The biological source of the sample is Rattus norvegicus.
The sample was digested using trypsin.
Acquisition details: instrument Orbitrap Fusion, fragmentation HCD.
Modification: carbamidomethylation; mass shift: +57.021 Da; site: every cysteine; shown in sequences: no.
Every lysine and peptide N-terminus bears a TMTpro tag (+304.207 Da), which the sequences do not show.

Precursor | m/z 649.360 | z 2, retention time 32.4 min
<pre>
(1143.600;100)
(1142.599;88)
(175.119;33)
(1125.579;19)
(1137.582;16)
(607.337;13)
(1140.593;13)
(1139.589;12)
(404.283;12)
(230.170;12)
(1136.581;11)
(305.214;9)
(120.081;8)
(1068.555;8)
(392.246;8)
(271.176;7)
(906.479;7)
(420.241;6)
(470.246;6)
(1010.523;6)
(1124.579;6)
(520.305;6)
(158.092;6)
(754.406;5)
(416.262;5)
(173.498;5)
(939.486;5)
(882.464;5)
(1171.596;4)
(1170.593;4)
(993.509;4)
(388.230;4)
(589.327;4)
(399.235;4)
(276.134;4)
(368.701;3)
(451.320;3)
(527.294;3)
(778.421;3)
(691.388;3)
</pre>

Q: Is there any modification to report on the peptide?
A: None to report.

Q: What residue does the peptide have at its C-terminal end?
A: Arginine [R].

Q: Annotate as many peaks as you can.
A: 175.119 y1+ +R, 416.262 y4+ +GAL, 691.388 y6+ +FQ, 778.421 y7+ +S, 906.479 y9+ +GA, 392.246 b1+ +S, 520.305 b3+ +GA, 607.337 b4+ +S, 754.406 b5+ +F, 882.464 b6+ +Q, 939.486 b7+ +G, 1010.523 b8+ +A, 158.092 y1-NH3+, 271.176 y2-NH3+, 399.235 y4-NH3+, 527.294 y5-NH3+, 589.327 b4-H2O+, 120.081 immonium F, 305.214 intact tag

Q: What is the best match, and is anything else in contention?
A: SGASFQGALR (confident, 99%)

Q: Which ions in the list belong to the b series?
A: b1, b3, b4, b5, b6, b7 and b8.

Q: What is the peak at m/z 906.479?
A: The signal at m/z 906.479 corresponds to y9+, namely the last 9 residues (GASFQGALR), charge 1+.